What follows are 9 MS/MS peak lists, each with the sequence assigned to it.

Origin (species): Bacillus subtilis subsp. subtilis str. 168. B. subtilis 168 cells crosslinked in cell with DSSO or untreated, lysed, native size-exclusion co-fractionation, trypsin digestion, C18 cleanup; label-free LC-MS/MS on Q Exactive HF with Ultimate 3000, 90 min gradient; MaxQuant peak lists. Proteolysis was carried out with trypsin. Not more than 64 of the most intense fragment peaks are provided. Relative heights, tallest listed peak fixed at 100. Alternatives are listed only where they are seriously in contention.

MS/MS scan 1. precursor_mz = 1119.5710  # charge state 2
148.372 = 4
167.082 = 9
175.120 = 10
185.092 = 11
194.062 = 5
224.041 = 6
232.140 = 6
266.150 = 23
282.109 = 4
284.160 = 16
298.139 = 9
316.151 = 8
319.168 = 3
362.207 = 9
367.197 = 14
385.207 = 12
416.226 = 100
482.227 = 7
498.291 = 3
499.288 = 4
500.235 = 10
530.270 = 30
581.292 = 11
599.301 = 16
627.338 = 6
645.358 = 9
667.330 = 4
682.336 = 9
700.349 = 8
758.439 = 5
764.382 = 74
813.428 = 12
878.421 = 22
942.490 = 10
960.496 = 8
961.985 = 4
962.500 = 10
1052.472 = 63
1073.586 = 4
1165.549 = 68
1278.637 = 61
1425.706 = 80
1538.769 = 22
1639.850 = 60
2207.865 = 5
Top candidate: LSDPSVTLFILC[+71.0371]NPHNPSGR
Probability: 90%
Alternative assignments: none
Fragment ions: 175.12 = y1; 232.14 = y2; 319.17 = y3; 416.23 = y4; 530.27 = y5; 667.33 = y6; 764.38 = y7; 878.42 = y8; 1052.47 = y9; 1165.55 = y10; 1278.64 = y11; 1425.71 = y12; 1538.77 = y13; 1639.85 = y14; 961.99 = y17^2+; 316.15 = b3; 500.24 = b5; 599.30 = b6; 700.35 = b7; 813.43 = b8; 960.50 = b9; 1073.59 = b10; 298.14 = b3-18; 482.23 = b5-18; 581.29 = b6-18; 682.34 = b7-18; 942.49 = b9-18; 167.08 = internal PS-18; 185.09 = internal PS; 266.15 = internal PSV-18; 284.16 = internal PSV; 362.21 = internal TLF; 385.21 = internal PSVT; 498.29 = internal PSVTL; 645.36 = internal PSVTLF

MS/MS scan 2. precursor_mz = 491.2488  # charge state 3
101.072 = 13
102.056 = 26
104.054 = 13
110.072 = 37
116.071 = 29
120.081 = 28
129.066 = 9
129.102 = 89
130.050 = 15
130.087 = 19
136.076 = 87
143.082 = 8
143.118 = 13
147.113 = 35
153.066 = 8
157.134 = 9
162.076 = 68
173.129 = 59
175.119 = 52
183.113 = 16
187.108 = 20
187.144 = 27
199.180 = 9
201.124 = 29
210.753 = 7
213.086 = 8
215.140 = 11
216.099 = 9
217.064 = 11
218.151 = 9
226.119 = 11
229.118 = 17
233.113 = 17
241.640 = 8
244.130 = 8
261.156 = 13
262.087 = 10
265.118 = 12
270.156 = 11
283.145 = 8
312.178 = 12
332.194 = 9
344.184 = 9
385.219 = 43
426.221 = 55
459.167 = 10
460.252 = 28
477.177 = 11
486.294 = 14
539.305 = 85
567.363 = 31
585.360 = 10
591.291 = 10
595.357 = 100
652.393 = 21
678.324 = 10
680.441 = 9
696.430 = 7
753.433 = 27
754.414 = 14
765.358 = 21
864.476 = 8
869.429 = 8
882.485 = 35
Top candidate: M[Oxidation]NNTIETILNHR
Probability: 99%
Alternative assignments: none
Modified residues: oxidation on M1
Precursor error: -0.2 ppm
Fragment ions: 175.12 = y1; 312.18 = y2; 426.22 = y3; 539.31 = y4; 270.16 = y4^2+; 652.39 = y5; 753.43 = y6; 882.49 = y7; 262.09 = b2; 477.18 = b4; 864.48 = y7-18; 459.17 = b4-18; 344.18 = internal TIE; 102.06 = imm E; 104.05 = imm M; 110.07 = imm H

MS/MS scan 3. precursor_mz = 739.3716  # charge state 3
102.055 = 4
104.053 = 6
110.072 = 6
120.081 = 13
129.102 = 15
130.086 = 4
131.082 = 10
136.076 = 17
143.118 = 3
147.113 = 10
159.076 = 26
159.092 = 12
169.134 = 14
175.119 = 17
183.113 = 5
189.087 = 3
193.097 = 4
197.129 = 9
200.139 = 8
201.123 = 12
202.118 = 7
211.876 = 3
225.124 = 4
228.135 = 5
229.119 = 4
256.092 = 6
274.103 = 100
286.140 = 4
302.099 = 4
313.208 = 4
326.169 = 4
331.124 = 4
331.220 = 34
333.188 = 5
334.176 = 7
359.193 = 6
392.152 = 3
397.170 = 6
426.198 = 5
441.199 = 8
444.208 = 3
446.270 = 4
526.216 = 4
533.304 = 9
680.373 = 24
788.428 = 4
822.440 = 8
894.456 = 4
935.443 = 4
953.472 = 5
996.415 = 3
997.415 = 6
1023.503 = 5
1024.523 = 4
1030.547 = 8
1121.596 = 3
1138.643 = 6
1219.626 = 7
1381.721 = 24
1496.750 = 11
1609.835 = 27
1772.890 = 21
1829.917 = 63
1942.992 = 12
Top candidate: TGDLGYLDNEGFLYVLDRR
Probability: 99%
Alternative assignments: none
Modified residues: none
Precursor error: +0.9 ppm
Fragment ions: 175.12 = y1; 331.22 = y2; 1138.64 = y9; 1381.72 = y11; 1496.75 = y12; 1609.84 = y13; 1772.89 = y14; 1829.92 = y15; 1942.99 = y16; 159.08 = b2; 274.10 = b3; 444.21 = b5; 313.21 = y2-18; 256.09 = b3-18; 426.20 = b5-18; 131.08 = a2; 201.12 = internal DL-28; 229.12 = internal DL; 286.14 = internal GDL; 334.18 = internal LGY; 102.06 = imm E; 120.08 = imm F; 136.08 = imm Y

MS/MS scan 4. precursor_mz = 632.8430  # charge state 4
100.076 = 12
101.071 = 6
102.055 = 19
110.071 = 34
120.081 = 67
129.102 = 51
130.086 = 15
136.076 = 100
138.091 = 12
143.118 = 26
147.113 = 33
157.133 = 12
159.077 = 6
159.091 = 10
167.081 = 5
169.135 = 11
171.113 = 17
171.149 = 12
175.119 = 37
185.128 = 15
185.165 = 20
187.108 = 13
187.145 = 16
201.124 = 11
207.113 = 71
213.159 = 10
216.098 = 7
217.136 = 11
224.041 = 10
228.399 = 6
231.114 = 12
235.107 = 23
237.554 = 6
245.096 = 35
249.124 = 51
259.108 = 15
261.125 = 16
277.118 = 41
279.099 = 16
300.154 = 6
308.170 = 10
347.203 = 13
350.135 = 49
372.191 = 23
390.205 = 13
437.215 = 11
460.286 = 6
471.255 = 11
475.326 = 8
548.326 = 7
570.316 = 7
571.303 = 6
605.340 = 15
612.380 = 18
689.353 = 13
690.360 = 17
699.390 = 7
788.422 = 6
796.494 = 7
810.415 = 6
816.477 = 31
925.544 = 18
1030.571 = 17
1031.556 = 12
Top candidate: EFIVVDPM[Oxidation]LATGGSAVEAIHSLKK
Probability: 90%
Alternative assignments: none
Modified residues: oxidation on M8
Precursor error: +2.9 ppm
Fragment ions: 147.11 = y1; 475.33 = y4; 612.38 = y5; 796.49 = y7; 925.54 = y8; 548.33 = y10^2+; 699.39 = y14^2+; 277.12 = b2; 390.21 = b3; 129.10 = y1-18; 130.09 = y1-17; 259.11 = b2-18; 372.19 = b3-18; 471.26 = b4-18; 102.06 = a1; 249.12 = a2; 216.10 = internal TGG; 300.15 = internal AVE; 110.07 = imm H; 120.08 = imm F

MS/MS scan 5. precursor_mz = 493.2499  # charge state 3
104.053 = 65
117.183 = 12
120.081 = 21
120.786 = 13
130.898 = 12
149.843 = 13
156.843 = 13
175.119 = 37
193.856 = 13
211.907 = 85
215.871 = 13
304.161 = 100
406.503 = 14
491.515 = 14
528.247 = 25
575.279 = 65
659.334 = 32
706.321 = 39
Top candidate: DPFSVLIMGVDER
Probability: 90%
Alternative assignments: none
Modified residues: none
Precursor error: -0.3 ppm
Fragment ions: 175.12 = y1; 304.16 = y2; 575.28 = y5; 706.32 = y6; 659.33 = b6; 528.25 = b5-18; 104.05 = imm M; 120.08 = imm F

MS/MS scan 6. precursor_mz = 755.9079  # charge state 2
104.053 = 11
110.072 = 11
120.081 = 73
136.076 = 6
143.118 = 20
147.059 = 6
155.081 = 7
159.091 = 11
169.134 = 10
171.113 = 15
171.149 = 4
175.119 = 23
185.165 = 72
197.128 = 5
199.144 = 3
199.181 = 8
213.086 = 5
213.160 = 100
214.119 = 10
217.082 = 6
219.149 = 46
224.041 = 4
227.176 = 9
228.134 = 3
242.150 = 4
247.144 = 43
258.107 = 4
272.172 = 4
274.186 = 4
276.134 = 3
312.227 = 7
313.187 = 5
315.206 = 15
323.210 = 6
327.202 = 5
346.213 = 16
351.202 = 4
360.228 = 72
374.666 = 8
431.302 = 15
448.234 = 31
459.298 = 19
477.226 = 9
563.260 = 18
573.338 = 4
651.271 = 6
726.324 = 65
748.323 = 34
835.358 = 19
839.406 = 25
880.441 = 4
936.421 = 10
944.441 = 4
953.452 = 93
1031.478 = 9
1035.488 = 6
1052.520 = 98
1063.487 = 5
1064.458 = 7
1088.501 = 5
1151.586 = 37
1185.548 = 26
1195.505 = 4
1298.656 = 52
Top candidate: LVFVVNIYDC[+71.0371]VR
Probability: 90%
Alternative assignments: none
Fragment ions: 175.12 = y1; 274.19 = y2; 448.23 = y3; 563.26 = y4; 726.32 = y5; 839.41 = y6; 953.45 = y7; 477.23 = y7^2+; 1052.52 = y8; 1151.59 = y9; 1298.66 = y10; 213.16 = b2; 360.23 = b3; 459.30 = b4; 936.42 = y7-17; 1035.49 = y8-17; 185.17 = a2; 431.30 = a4; 171.15 = internal VV-28; 199.14 = internal VV; 214.12 = internal VN; 219.15 = internal VF-28; 228.13 = internal NI; 247.14 = internal VF; 313.19 = internal VVN; 327.20 = internal VNI; 346.21 = internal VFV; 120.08 = imm F; 136.08 = imm Y

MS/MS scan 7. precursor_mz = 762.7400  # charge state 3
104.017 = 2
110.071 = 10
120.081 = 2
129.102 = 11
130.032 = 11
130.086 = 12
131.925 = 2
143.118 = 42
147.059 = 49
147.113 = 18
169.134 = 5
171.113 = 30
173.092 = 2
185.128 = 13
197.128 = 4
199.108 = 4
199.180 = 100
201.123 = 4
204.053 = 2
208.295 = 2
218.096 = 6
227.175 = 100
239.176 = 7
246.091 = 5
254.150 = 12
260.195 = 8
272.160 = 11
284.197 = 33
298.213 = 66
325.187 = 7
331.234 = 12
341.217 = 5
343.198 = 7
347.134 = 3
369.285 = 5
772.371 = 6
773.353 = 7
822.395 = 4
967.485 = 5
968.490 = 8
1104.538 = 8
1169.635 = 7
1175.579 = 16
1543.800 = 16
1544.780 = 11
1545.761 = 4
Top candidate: ILAVTAC[+71.0371]PTGIAHTFMAADALK
Probability: 90%
Alternative assignments: none
Fragment ions: 147.11 = y1; 260.20 = y2; 331.23 = y3; 967.49 = y9; 1104.54 = y10; 1175.58 = y11; 1543.80 = y15; 227.18 = b2; 298.21 = b3; 129.10 = y1-18; 130.09 = y1-17; 199.18 = a2; 143.12 = internal AV-28; 171.11 = internal AV; 173.09 = internal TA; 185.13 = internal LA; 199.11 = internal PT; 201.12 = internal VT; 218.10 = internal AC[+71.0371]-28; 246.09 = internal AC[+71.0371]; 254.15 = internal AVT-18; 272.16 = internal AVT; 284.20 = internal LAV; 343.20 = internal AVTA; 110.07 = imm H; 120.08 = imm F

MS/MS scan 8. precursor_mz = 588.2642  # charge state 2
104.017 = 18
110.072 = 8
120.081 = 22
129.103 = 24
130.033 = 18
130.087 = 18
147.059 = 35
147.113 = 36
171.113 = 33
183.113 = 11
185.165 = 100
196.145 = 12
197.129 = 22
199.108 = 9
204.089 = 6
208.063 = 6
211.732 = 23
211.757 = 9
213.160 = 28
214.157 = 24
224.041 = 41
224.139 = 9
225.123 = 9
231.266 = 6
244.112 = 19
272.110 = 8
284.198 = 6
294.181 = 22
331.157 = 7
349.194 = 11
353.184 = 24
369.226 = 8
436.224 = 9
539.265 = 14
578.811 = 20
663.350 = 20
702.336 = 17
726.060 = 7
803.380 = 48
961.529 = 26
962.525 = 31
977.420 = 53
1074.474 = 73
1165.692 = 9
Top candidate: TPC[+71.0371]TYC[+71.0371]AFK
Probability: 90%
Alternative assignments: none
Fragment ions: 147.11 = y1; 294.18 = y2; 539.27 = y4; 803.38 = y6; 977.42 = y7; 1074.47 = y8; 199.11 = b2; 129.10 = y1-18; 130.09 = y1-17; 171.11 = a2; 120.08 = imm F

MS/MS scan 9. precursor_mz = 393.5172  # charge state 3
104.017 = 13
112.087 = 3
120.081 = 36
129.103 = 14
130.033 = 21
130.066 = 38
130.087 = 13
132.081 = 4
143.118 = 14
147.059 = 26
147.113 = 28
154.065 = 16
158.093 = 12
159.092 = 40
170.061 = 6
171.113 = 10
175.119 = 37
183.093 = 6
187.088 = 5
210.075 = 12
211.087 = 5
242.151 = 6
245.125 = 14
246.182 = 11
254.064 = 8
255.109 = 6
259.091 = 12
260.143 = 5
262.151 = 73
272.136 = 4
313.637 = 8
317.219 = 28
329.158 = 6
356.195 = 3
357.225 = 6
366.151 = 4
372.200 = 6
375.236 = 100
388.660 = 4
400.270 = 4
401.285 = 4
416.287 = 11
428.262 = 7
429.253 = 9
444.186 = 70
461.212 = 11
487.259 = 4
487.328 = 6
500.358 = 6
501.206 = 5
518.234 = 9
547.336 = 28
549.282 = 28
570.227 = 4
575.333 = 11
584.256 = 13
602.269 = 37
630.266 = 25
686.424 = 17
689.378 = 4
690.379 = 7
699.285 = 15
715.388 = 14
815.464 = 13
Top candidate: DRGDWC[+71.0371]ISR
Probability: 90%
Alternative assignments: none
Fragment ions: 175.12 = y1; 262.15 = y2; 375.24 = y3; 549.28 = y4; 272.14 = b2; 329.16 = b3; 444.19 = b4; 630.27 = b5; 158.09 = y1-17; 245.13 = y2-17; 357.23 = y3-18; 255.11 = b2-17; 602.27 = a5; 112.09 = imm R-17; 159.09 = imm W